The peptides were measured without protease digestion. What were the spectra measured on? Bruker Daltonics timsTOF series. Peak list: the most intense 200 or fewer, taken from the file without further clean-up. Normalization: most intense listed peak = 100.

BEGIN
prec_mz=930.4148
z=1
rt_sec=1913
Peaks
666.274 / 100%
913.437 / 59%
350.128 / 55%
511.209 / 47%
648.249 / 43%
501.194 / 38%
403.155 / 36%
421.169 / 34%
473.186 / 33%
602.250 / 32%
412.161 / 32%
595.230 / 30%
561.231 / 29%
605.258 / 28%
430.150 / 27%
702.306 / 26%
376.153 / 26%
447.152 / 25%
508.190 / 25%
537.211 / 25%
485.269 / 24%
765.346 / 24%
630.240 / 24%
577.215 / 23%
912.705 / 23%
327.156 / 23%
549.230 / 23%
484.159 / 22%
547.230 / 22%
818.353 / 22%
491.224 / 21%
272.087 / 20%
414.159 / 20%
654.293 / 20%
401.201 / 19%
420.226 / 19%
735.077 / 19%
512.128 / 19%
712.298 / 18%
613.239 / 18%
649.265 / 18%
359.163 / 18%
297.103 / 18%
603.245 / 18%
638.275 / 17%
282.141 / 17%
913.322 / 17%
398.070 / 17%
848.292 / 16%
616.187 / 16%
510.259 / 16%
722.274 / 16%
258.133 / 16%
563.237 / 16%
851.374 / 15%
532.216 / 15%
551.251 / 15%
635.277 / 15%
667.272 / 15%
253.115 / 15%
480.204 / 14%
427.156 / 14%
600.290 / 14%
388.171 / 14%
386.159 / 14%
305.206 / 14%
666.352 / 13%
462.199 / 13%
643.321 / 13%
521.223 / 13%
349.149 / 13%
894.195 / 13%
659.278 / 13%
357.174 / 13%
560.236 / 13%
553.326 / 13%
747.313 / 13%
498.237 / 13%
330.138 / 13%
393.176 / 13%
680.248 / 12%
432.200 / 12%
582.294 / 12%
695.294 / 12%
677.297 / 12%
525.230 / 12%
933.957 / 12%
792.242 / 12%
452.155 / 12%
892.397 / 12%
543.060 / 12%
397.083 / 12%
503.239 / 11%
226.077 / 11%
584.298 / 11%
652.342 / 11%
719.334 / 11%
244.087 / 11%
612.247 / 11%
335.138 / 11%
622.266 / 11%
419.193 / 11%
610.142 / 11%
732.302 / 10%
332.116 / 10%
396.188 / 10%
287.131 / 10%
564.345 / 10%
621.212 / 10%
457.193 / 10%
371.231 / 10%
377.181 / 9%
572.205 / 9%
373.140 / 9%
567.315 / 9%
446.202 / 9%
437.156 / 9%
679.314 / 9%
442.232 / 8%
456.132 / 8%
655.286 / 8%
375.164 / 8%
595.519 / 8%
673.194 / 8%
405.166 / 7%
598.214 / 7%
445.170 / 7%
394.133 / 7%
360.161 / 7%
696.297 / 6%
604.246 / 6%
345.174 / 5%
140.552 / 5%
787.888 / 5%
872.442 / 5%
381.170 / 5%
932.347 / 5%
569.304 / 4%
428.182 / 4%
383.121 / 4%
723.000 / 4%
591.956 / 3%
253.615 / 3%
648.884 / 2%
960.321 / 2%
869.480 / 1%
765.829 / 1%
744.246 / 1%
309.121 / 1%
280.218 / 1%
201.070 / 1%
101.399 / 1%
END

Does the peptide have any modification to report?
The answer is no.

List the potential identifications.
AFDSSSAVF
Assignment confidence: confident, 99%
Close rivals: none

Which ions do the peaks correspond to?
- 510.259: y5
- 712.298: y7
- 421.169: b4
- 508.190: b5
- 595.230: b6
- 666.274: b7
- 765.346: b8
- 403.155: b4-H2O
- 577.215: b6-H2O
- 648.249: b7-H2O
- 747.313: b8-H2O
- 393.176: a4
- 480.204: a5
- 638.275: a7
- 667.272: b7 M+1

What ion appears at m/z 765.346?
m/z 765.346, ion b8, the first 8 residues (AFDSSSAV), charge 1+.

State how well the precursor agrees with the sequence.
The theoretical m/z is 930.4203, which gives an error of -6.0 ppm.

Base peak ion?
Identity of m/z 666.274: b7 - the first 7 residues (AFDSSSA), charge 1+.